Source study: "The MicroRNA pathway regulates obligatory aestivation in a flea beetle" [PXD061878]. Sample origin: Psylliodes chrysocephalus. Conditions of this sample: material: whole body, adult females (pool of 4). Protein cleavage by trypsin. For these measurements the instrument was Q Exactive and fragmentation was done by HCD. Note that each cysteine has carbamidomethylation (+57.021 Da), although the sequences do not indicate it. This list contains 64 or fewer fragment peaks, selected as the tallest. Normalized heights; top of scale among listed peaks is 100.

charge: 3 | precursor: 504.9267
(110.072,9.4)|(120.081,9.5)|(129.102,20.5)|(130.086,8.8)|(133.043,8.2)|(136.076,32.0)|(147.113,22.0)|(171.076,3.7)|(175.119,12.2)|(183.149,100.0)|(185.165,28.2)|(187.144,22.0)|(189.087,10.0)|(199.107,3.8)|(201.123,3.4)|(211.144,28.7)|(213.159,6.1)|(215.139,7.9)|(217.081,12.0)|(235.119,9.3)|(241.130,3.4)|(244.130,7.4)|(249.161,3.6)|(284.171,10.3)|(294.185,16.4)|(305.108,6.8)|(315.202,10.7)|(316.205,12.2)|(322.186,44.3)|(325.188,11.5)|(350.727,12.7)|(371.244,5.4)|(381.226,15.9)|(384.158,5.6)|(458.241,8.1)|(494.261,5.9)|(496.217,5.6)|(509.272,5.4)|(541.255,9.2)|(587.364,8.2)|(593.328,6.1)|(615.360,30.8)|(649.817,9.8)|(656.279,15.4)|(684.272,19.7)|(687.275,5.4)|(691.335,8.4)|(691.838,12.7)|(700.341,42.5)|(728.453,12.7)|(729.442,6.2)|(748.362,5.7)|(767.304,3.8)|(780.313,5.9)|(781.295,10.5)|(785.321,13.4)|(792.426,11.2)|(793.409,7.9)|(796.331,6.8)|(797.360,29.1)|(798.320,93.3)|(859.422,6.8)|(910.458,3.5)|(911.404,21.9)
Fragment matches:
| m/z | ion |
|---|---|
| 147.113 | y1 +K |
| 284.171 | y2 +H |
| 381.226 | y3 +P |
| 541.255 | y4 +C |
| 656.279 | y5 +D |
| 785.321 | y6 +E |
| 649.817 | y10^2 |
| 700.341 | y11^2 +T |
| 215.139 | b2 +IT |
| 371.244 | b3 +R |
| 615.360 | b5 +PF |
| 728.453 | b6 +L |
| 129.102 | y1-H2O |
| 130.086 | y1-NH3 |
| 767.304 | y6-H2O |
| 384.158 | y6-H2O^2 |
| 691.335 | y11-H2O^2 |
| 691.838 | y11-NH3^2 |
| 187.144 | a2 |
| 587.364 | a5 |
| 110.072 | imm. H |
| 120.081 | imm. F |
| 133.043 | imm. C(cam) |
Likeliest peptide: ITRPFLEDCPHK (confidence 99%)
Modifications: only the fixed ones; Molecular formula: C67H105N19O19S; Calculated mass: 1511.7555 Da; Precursor error: +1.8 ppm; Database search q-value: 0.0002; Source protein: Prolyl endopeptidase (PSYICH_LOCUS4274, A0A9P0CJ77); Residues: 66-77; Measured neutral mass: 1511.758 Da